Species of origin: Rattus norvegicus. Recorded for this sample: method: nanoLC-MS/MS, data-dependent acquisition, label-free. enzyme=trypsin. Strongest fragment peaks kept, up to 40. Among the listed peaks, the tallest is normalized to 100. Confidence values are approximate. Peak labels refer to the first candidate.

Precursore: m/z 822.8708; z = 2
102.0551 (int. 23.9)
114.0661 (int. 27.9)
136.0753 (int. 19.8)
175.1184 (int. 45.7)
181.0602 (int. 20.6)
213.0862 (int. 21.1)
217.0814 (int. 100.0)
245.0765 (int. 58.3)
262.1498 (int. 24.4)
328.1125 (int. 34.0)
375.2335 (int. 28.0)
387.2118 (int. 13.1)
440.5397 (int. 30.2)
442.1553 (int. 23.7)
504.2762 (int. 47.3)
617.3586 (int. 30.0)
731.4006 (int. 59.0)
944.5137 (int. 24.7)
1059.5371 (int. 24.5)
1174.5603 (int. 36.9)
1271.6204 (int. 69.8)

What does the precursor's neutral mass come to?
1643.727 Da; that is (m/z − 1.00728) times 2.

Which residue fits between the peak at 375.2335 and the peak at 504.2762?
Measured gap 129.0427 versus residue mass 129.0426: a match to glutamate (E).

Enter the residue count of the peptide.
A total of 14 residues.

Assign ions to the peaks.
y1 +R 175.12
y2 +S 262.15
y3 +I 375.23
y4 +E 504.28
y5 +I 617.36
y6 +N 731.40
y8 +NV 944.51
y9 +D 1059.54
y10 +D 1174.56
y11 +P 1271.62
b2 +DE 245.08
a2 217.08
int. PD 213.09
int. PDD 328.11
int. PDDN 442.16
imm. E 102.06

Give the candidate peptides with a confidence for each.
DEEPDDNVNIEISR
Assignment confidence: secure, 99%
Lower-ranked matches: none